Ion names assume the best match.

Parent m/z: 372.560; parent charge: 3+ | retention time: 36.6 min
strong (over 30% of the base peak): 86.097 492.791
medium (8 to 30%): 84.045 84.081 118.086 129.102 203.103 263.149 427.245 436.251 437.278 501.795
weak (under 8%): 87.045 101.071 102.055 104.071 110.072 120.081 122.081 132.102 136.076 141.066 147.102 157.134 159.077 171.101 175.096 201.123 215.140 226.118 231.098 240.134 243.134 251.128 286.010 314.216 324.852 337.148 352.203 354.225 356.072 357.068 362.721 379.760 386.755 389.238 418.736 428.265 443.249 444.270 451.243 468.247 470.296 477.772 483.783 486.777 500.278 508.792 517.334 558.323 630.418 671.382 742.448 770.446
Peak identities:
132.102 → y1
389.238 → y3
517.334 → y4
630.418 → y5
379.760 → y6++
437.278 → y7++
501.795 → y8++
243.134 → b2
428.265 → b7++
492.791 → b8++
468.247 → b4-H2O
483.783 → b8-H2O++
215.140 → a2
84.045 → immonium E-H2O
84.081 → immonium K-NH3
86.097 → immonium L/I
102.055 → immonium E
First choice: IEDKLKKEL - very high
Mods: none | Intensity explained: 54% | Bonds covered: 8 of 8 | Observed mass: 1114.658 Da | Stretches of unproven order: none

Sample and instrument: Sample species: Homo sapiens. Undigested sample; no protease applied. The mass spectrometer used was Q Exactive, with HCD as the fragmentation method.